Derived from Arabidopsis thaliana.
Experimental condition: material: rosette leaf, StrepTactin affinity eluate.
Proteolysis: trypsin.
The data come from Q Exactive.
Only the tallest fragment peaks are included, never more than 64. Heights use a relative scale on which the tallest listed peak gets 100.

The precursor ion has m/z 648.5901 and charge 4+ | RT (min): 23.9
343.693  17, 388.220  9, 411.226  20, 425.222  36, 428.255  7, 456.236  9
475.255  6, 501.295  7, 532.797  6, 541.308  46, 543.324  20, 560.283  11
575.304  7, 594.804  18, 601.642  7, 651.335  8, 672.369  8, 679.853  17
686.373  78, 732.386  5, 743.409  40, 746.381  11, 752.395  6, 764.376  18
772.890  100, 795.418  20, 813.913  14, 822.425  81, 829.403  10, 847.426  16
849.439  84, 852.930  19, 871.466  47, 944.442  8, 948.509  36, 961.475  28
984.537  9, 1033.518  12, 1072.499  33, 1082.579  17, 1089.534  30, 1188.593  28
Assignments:
| m/z | ion |
|---|---|
| 746.38 | y7 |
| 847.43 | y8 +T |
| 961.48 | y9 +N |
| 1089.53 | y10 +Q |
| 1188.59 | y11 +V |
| 594.80 | y11++ |
| 651.34 | y12++ +L |
| 679.85 | y13++ +G |
| 772.89 | y15++ +GE |
| 822.43 | y16++ +V |
| 501.30 | b4 |
| 686.37 | b6 +GQ |
| 343.69 | b6++ |
| 849.44 | b7 +Y |
| 425.22 | b7++ |
| 948.51 | b8 +V |
| 944.44 | y9-NH3 |
| 1072.50 | y10-NH3 |
| 764.38 | y15-NH3++ |
| 813.91 | y16-NH3++ |
| 743.41 | b14-NH3++ |
Putative IDs:
- HHIIGQYVVGEGLVQNTGNKDQGK 99%
Explained intensity: 70%
Bonds covered: 12 of 23
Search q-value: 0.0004
Source protein: NADH dehydrogenase [ubiquinone] 1 alpha subcomplex subunit 6 (At3g12260, Q9LHI0)
Protein positions: 97-120
Organism: Arabidopsis thaliana